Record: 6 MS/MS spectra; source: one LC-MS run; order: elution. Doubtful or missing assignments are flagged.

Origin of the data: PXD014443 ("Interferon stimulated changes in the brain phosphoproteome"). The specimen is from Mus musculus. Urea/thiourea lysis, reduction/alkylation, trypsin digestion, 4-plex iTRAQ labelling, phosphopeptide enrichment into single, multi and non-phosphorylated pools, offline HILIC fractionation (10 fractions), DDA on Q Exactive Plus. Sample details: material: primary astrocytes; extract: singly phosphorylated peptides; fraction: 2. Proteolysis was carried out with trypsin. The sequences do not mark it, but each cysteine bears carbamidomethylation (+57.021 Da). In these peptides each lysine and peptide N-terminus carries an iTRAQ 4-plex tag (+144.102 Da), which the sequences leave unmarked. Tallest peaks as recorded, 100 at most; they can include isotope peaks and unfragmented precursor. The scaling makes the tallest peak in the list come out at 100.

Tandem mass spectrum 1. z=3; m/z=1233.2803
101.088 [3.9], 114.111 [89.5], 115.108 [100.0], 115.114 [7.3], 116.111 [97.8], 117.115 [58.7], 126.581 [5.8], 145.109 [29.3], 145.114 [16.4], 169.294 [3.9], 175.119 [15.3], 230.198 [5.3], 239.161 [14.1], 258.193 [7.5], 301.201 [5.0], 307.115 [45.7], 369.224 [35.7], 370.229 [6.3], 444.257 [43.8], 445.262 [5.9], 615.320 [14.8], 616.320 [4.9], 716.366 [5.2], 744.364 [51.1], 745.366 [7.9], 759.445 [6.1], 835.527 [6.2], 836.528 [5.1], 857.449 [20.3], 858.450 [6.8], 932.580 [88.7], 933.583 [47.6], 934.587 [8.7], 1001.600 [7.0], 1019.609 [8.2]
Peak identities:
175.119 → y1+
369.224 → y3+
835.527 → y6+
932.580 → y7+
258.193 → b1+
444.257 → b3+
615.320 → b5+
744.364 → b6+
857.449 → b7+
1001.600 → y8-H3PO4+
230.198 → a1+
716.366 → a6+
145.109 → cleaved tag
114.111 → reporter
115.108 → reporter
115.114 → reporter
116.111 → reporter
117.115 → reporter
370.229 → y3+ isotope
445.262 → b3+ isotope
616.320 → b5+ isotope
745.366 → b6+ isotope
836.528 → y6+ isotope
858.450 → b7+ isotope
933.583 → y7+ isotope
934.587 → y7+ 2nd isotope
Assignment: IADGNEITTGTM(+15.99)VSSIDSEKQDS(+79.97)PPPKPPR via the M+2 peak, 60%; else IADGNEITTGTM(+15.99)VSSIDS(+79.97)EKQDSPPPKPPR via the M+2 peak, 5%; else IADGNEITTGTM(+15.99)VSS(+79.97)IDSEKQDSPPPKPPR via the M+2 peak, 5%; else IADGNEITTGTM(+15.99)VS(+79.97)SIDSEKQDSPPPKPPR via the M+2 peak, 5%
Too few site-determining ions to place the modification firmly.

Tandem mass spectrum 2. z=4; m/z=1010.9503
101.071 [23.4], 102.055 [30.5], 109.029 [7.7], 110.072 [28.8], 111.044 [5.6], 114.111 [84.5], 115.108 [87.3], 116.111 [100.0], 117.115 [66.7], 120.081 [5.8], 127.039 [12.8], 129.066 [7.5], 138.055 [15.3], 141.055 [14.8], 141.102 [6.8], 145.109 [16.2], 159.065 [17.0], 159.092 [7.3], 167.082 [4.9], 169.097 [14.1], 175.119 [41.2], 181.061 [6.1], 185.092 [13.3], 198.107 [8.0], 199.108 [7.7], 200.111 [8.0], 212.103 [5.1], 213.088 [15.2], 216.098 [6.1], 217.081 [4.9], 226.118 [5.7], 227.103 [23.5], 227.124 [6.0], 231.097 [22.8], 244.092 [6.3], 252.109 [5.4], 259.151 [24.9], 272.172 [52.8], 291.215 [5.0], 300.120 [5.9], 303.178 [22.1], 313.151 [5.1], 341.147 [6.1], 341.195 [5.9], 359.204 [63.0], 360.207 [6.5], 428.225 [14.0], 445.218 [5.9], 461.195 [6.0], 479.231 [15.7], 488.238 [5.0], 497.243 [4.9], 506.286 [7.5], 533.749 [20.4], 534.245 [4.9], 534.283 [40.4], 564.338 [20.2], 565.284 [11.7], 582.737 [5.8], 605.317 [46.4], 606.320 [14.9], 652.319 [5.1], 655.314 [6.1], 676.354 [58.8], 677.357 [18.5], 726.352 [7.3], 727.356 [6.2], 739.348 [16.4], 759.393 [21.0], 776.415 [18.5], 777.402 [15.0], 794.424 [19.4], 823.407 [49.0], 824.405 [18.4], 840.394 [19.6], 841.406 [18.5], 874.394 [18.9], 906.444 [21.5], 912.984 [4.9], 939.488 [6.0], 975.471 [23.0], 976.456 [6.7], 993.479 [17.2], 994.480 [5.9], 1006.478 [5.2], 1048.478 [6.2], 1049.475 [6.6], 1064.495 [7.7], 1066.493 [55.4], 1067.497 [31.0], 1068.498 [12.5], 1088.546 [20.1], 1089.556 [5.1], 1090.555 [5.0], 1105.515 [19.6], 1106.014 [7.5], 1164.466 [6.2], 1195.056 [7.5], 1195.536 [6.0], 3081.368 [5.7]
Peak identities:
175.119 → y1+
359.204 → y3+
1164.466 → y10+
582.737 → y10++
259.151 → b1+
534.283 → b3+
605.317 → b4+
676.354 → b5+
777.402 → b6+
906.444 → b7+
993.479 → b8+
341.195 → y3-H2O+
428.225 → y4-H3PO4+
565.284 → y5-H3PO4+
652.319 → y6-H3PO4+
739.348 → y7-H3PO4+
840.394 → y8-H3PO4+
1066.493 → y10-H3PO4+
533.749 → y10-H3PO4++
1195.536 → y11-H3PO4+
759.393 → b6-H2O+
975.471 → b8-H2O+
976.456 → b8-NH3+
1088.546 → b9-H2O+
1064.495 → b19-H2O++
506.286 → a3+
167.082 → internal-PS-H2O
185.092 → internal-PS
199.108 → internal-EP-CO
213.088 → internal-TE-H2O
216.098 → internal-EN-CO
217.081 → internal-ES
227.103 → internal-EP
231.097 → internal-TE
244.092 → internal-EN
252.109 → internal-HN
101.071 → Imm-Q
102.055 → Imm-E
110.072 → Imm-H
120.081 → Imm-F
145.109 → cleaved tag
114.111 → reporter
115.108 → reporter
116.111 → reporter
117.115 → reporter
360.207 → y3+ isotope
534.245 → y10-H3PO4++ isotope
606.320 → b4+ isotope
677.357 → b5+ isotope
994.480 → b8+ isotope
1067.497 → y10-H3PO4+ isotope
1068.498 → y10-H3PO4+ 2nd isotope
1089.556 → b9-H2O+ isotope
1090.555 → b9-H2O+ 2nd isotope
Assignment: NFQAATESISNSENIHNGSLEQTEEPETSSHS(+79.97)PSR via the M+2 peak, 90%
Backbone bonds with an ion: 10 of 34
Organism: Mus musculus
Order not shown by the fragments: F2-Q3, I9-E25, P26-S32, P33-S34

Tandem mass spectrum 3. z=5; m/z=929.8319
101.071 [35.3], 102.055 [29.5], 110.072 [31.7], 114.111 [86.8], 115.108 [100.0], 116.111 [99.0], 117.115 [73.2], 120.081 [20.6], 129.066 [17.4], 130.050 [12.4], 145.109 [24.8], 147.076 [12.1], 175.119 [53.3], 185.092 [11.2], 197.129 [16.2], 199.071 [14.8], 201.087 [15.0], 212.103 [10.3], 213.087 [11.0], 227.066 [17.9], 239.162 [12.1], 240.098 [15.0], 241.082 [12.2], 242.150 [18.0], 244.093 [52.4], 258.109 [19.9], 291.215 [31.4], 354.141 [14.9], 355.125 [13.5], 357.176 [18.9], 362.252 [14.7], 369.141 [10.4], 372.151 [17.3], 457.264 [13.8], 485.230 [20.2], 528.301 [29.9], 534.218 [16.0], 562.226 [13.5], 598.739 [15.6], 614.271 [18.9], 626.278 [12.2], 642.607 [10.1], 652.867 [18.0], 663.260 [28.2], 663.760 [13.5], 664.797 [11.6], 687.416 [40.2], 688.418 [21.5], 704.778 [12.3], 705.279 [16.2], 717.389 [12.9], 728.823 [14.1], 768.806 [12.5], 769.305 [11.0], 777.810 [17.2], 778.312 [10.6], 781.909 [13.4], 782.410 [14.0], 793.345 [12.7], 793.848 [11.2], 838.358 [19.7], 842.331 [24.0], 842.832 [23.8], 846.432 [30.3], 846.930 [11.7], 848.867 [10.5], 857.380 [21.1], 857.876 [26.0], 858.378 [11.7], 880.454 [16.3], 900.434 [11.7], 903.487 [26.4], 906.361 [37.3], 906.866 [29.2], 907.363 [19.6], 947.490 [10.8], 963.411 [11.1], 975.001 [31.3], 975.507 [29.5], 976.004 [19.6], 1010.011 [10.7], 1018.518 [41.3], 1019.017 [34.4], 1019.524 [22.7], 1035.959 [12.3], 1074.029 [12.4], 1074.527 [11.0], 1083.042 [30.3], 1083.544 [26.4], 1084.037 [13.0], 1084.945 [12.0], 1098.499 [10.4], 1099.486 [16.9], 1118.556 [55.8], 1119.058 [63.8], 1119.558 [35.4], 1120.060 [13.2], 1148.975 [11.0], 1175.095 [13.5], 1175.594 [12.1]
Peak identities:
175.119 → y1+
687.416 → y6+
903.487 → y8+
652.867 → y10++
717.389 → y11++
781.909 → y12++
846.432 → y13++
975.001 → y16++
1018.518 → y17++
1083.042 → y18++
1118.556 → y19++
1175.095 → y20++
626.278 → b4+
838.358 → b6+
534.218 → b9++
598.739 → b10++
663.260 → b11++
777.810 → b13++
842.331 → b14++
906.361 → b15++
1010.011 → y17-NH3++
1074.029 → y18-H2O++
457.264 → b3-H3PO4+
528.301 → b4-H3PO4+
485.230 → b9-H3PO4++
1098.499 → b10-H3PO4+
614.271 → b11-H3PO4++
664.797 → b12-H3PO4++
704.778 → b12-H2O++
728.823 → b13-H3PO4++
768.806 → b13-H2O++
793.345 → b14-H3PO4++
857.380 → b15-H3PO4++
1099.486 → b19-H3PO4++
185.092 → internal-PD-CO
201.087 → internal-AE
213.087 → internal-PD
240.098 → internal-QE-H2O
242.150 → internal-QL
244.093 → internal-QD
258.109 → internal-QE
357.176 → internal-LQD
372.151 → internal-QDQ
101.071 → Imm-Q
102.055 → Imm-E
145.109 → cleaved tag
114.111 → reporter
115.108 → reporter
116.111 → reporter
117.115 → reporter
663.760 → b11++ isotope
688.418 → y6+ isotope
705.279 → b12-H2O++ isotope
769.305 → b13-H2O++ isotope
778.312 → b13++ isotope
782.410 → y12++ isotope
793.848 → b14-H3PO4++ isotope
842.832 → b14++ isotope
846.930 → y13++ isotope
857.876 → b15-H3PO4++ isotope
858.378 → b15-H3PO4++ 2nd isotope
906.866 → b15++ isotope
907.363 → b15++ 2nd isotope
975.507 → y16++ isotope
976.004 → y16++ 2nd isotope
1019.017 → y17++ isotope
1019.524 → y17++ 2nd isotope
1074.527 → y18-H2O++ isotope
1083.544 → y18++ isotope
1084.037 → y18++ 2nd isotope
1119.058 → y19++ isotope
1119.558 → y19++ 2nd isotope
1120.060 → y19++ 3rd isotope
1175.594 → y20++ isotope
Assignment: SRS(+79.97)APDGGDEETQEQLQDQIAESGSIEEEEKTDNATLLR via the M+1 peak, 55%; else S(+79.97)RSAPDGGDEETQEQLQDQIAESGSIEEEEKTDNATLLR via the M+1 peak, 40%
Too few site-determining ions to place the modification firmly.
Organism: Mus musculus

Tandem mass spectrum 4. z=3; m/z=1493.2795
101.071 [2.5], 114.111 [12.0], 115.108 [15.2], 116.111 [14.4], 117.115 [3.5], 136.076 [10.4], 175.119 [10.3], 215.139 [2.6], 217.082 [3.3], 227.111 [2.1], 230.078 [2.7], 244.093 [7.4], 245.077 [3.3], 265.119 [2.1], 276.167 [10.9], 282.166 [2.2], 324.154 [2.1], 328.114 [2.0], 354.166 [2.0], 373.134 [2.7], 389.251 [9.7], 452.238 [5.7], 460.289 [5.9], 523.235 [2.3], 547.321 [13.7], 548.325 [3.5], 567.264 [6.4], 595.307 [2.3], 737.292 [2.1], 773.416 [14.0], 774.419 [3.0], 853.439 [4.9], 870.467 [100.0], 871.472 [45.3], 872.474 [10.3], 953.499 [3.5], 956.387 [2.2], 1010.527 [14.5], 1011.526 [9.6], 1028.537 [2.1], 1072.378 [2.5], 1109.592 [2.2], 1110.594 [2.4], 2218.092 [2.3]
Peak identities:
175.119 → y1+
276.167 → y2+
389.251 → y3+
460.289 → y4+
547.321 → y5+
773.416 → y7+
870.467 → y8+
282.166 → b1+
1072.378 → b7+
853.439 → y8-NH3+
953.499 → y9-H3PO4+
1010.527 → y10-H3PO4+
1109.592 → y11-H3PO4+
452.238 → b3-H3PO4+
567.264 → b4-H3PO4+
215.139 → internal-TL
217.082 → internal-DT
230.078 → internal-ND
244.093 → internal-DQ
245.077 → internal-ED
265.119 → internal-YT
324.154 → internal-PPE
373.134 → internal-DQE
595.307 → internal-PPESAI
101.071 → Imm-Q
136.076 → Imm-Y
114.111 → reporter
115.108 → reporter
116.111 → reporter
117.115 → reporter
548.325 → y5+ isotope
774.419 → y7+ isotope
871.472 → y8+ isotope
872.474 → y8+ 2nd isotope
1011.526 → y10-H3PO4+ isotope
1110.594 → y11-H3PO4+ isotope
Assignment: HTS(+79.97)DYEDTDTEGGAYTDQELDETLNDEVGT(+79.97)PPESAITR via the M+2 peak, 50%; else HT(+79.97)SDYEDTDTEGGAYTDQELDETLNDEVGT(+79.97)PPESAITR via the M+2 peak, 20%
Too few site-determining ions to place the modification firmly.

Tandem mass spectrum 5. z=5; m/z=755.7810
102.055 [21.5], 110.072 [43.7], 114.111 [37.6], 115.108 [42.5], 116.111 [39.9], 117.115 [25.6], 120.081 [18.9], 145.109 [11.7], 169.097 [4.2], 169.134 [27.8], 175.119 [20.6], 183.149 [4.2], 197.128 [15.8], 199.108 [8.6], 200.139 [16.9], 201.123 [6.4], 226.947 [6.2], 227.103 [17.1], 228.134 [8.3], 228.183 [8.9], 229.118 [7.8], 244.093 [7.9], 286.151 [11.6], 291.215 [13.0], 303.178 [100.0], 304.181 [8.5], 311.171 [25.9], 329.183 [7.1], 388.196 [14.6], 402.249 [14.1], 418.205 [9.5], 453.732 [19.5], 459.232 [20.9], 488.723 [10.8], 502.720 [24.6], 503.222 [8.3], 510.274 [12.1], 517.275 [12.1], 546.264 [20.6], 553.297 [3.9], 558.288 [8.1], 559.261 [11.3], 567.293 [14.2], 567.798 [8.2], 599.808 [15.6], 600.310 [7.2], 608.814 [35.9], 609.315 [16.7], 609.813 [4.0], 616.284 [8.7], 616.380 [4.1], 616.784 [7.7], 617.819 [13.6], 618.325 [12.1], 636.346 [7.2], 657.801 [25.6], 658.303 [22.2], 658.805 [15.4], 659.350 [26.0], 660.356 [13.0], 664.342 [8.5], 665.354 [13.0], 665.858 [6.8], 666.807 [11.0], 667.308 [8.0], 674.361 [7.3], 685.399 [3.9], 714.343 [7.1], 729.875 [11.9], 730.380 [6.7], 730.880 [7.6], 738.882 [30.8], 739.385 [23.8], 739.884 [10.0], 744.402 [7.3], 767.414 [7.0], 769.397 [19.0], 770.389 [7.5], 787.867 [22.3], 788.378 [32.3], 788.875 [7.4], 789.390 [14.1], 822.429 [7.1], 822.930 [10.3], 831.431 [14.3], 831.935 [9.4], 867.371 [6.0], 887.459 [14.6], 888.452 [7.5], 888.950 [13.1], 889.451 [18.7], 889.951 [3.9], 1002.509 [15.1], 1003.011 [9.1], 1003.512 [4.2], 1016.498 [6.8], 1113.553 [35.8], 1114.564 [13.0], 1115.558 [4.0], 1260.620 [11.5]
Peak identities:
175.119 → y1+
303.178 → y2+
418.205 → y3+
546.264 → y4+
659.350 → y5+
887.459 → y7+
1016.498 → y8+
1113.553 → y9+
1260.620 → y10+
831.431 → y12++
888.950 → y13++
1002.509 → y15++
867.371 → b7+
502.720 → b8++
559.261 → b9++
616.284 → b10++
666.807 → b11++
787.867 → b13++
286.151 → y2-NH3+
822.429 → y12-H2O++
388.196 → b3-H3PO4+
459.232 → b4-H3PO4+
769.397 → b7-H3PO4+
453.732 → b8-H3PO4++
510.274 → b9-H3PO4++
567.293 → b10-H3PO4++
617.819 → b11-H3PO4++
657.801 → b11-H2O++
674.361 → b12-H3PO4++
714.343 → b12-H2O++
738.882 → b13-H3PO4++
169.097 → internal-AP
169.134 → internal-PV-CO
197.128 → internal-PV
199.108 → internal-EP-CO
200.139 → internal-IN-CO
201.123 → internal-ID-CO
227.103 → internal-EP
228.134 → internal-IN
229.118 → internal-ID
244.093 → internal-QD
311.171 → internal-PNV
329.183 → internal-INT
402.249 → internal-EK
517.275 → internal-DEK
664.342 → internal-DEKF
102.055 → Imm-E
110.072 → Imm-H
120.081 → Imm-F
145.109 → cleaved tag
114.111 → reporter
115.108 → reporter
116.111 → reporter
117.115 → reporter
304.181 → y2+ isotope
503.222 → b8++ isotope
567.798 → b10-H3PO4++ isotope
616.784 → b10++ isotope
618.325 → b11-H3PO4++ isotope
658.303 → b11-H2O++ isotope
658.805 → b11-H2O++ 2nd isotope
660.356 → y5+ isotope
667.308 → b11++ isotope
739.385 → b13-H3PO4++ isotope
739.884 → b13-H3PO4++ 2nd isotope
822.930 → y12-H2O++ isotope
831.935 → y12++ isotope
889.451 → y13++ isotope
889.951 → y13++ 2nd isotope
1003.011 → y15++ isotope
1003.512 → y15++ 2nd isotope
1114.564 → y9+ isotope
Assignment: SSS(+79.97)APNVHINTIEPVNIDEKFPEVELQDQR via the M+1 peak, 55%; else SS(+79.97)SAPNVHINTIEPVNIDEKFPEVELQDQR via the M+1 peak, 35%
Too few site-determining ions to place the modification firmly.
Organism: Mus musculus

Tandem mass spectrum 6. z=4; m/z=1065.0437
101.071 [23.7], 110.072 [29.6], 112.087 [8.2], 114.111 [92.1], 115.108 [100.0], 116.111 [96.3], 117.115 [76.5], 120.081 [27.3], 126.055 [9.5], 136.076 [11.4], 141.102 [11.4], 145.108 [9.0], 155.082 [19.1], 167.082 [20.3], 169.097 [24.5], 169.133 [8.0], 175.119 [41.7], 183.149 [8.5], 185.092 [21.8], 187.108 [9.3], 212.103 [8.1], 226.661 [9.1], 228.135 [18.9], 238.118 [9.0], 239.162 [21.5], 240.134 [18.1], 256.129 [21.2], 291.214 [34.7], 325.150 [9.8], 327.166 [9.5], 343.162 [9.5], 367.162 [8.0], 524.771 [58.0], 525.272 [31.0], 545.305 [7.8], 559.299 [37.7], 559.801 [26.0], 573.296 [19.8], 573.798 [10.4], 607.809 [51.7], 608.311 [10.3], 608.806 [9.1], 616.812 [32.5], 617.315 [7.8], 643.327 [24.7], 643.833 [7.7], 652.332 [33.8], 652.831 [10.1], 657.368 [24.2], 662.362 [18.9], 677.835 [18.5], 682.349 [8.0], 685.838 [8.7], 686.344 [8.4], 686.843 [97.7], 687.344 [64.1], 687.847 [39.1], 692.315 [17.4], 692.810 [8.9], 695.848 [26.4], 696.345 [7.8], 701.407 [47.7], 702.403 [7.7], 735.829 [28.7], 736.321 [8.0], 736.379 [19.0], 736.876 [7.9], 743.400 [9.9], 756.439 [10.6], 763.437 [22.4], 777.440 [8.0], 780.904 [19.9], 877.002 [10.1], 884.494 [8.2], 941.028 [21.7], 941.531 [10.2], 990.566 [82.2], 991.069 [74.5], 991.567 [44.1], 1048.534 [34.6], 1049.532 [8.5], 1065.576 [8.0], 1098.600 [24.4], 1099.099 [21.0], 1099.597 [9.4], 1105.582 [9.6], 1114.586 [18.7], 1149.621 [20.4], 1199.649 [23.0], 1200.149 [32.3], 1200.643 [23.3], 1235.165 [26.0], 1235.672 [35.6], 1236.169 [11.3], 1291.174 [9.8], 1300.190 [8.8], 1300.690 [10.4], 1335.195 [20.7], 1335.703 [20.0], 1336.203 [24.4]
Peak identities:
175.119 → y1+
545.305 → y4+
701.407 → y5+
877.002 → y15++
941.028 → y16++
990.566 → y17++
1098.600 → y19++
1199.649 → y21++
1235.165 → y22++
1335.195 → y24++
763.437 → b5+
1291.174 → y23-NH3++
1048.534 → b8-H3PO4+
524.771 → b8-H3PO4++
573.296 → b9-H3PO4++
616.812 → b10-H3PO4++
652.332 → b11-H3PO4++
692.315 → b11-H2O++
695.848 → b12-H3PO4++
735.829 → b12-H2O++
736.321 → b12-NH3++
780.904 → b14-H3PO4++
238.118 → internal-PSA-H2O
256.129 → internal-PSA
343.162 → internal-DVQ
101.071 → Imm-Q
112.087 → Imm-R-NH3
145.108 → cleaved tag
114.111 → reporter
115.108 → reporter
116.111 → reporter
117.115 → reporter
525.272 → b8-H3PO4++ isotope
573.798 → b9-H3PO4++ isotope
617.315 → b10-H3PO4++ isotope
652.831 → b11-H3PO4++ isotope
696.345 → b12-H3PO4++ isotope
941.531 → y16++ isotope
991.069 → y17++ isotope
991.567 → y17++ 2nd isotope
1049.532 → b8-H3PO4+ isotope
1099.099 → y19++ isotope
1099.597 → y19++ 2nd isotope
1200.149 → y21++ isotope
1200.643 → y21++ 2nd isotope
1235.672 → y22++ isotope
1236.169 → y22++ 2nd isotope
1335.703 → y24++ isotope
1336.203 → y24++ 2nd isotope
Assignment: MKGSASES(+79.97)PSASVAEATTTDVQVTPTALLQLDREQIR via the M+1 peak, 90%
Backbone bonds with an ion: 11 of 36
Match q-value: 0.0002
Organism: Mus musculus
Order not shown by the fragments: M1-A5, S6-V13, A14-E15, T19-D20, V23-D32, E34-I36